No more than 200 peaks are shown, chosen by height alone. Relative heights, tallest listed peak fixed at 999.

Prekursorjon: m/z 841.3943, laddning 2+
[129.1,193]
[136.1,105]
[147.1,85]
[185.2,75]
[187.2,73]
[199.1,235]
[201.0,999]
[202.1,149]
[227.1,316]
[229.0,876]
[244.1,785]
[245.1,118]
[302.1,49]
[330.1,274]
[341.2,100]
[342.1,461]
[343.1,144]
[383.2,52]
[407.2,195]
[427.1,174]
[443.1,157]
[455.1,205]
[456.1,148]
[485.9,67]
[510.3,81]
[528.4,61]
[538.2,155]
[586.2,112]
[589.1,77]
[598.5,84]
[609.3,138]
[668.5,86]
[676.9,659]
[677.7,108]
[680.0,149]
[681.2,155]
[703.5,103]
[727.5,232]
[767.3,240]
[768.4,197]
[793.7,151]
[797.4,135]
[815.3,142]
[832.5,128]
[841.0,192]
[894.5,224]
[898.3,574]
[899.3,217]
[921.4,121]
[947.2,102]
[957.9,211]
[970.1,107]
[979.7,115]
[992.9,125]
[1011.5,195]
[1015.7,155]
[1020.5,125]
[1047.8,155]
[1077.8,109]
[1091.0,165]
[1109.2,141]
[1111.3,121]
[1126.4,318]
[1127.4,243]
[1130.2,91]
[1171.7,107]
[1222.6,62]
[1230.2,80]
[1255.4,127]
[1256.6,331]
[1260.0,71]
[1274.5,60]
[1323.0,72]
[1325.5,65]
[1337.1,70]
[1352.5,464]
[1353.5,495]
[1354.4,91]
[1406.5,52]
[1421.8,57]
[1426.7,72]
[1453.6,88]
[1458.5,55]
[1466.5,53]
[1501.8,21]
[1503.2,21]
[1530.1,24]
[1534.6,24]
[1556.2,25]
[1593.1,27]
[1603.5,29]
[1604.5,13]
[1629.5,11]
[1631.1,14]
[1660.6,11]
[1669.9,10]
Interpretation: DITPEDIMSAAMYPK
Probability correct: 99%
Formula: C73H116N16O25S2
Calculated mass: 1680.7739 Da
Intensity explained: 48%
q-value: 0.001
Order taken from the database: D1-I2, S9-A10, A11-M12
Identified fragments: 147.1: y1 +K | 244.1: y2 +P | 407.2: y3 +Y | 609.3: y5 +AM | 767.3: y7 +SA | 898.3: y8 +M | 1011.5: y9 +I | 1126.4: y10 +D | 1255.4: y11 +E | 1352.5: y12 +P | 676.9: y12^2 | 1453.6: y13 +T | 727.5: y13^2 | 229.0: b2 +DI | 330.1: b3 +T | 427.1: b4 +P | 129.1: y1-H2O | 201.0: a2 | 302.1: a3 | 538.2: y4 or b5-H2O | 832.5: p-H2O^2 | 136.1: Imm-Y | 899.3: y8 isotope | 1127.4: y10 isotope

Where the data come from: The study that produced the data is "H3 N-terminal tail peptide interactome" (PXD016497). organism=Xenopus laevis. Recorded for this sample: material: egg extract; extract: biotinylated H3.3 N-terminal tail peptide pull-down, streptavidin beads. Proteins were digested with trypsin. The instrument was Orbitrap Fusion, and the fragmentation method was HCD. Fragment masses are of low resolution, good to about 0.5 m/z.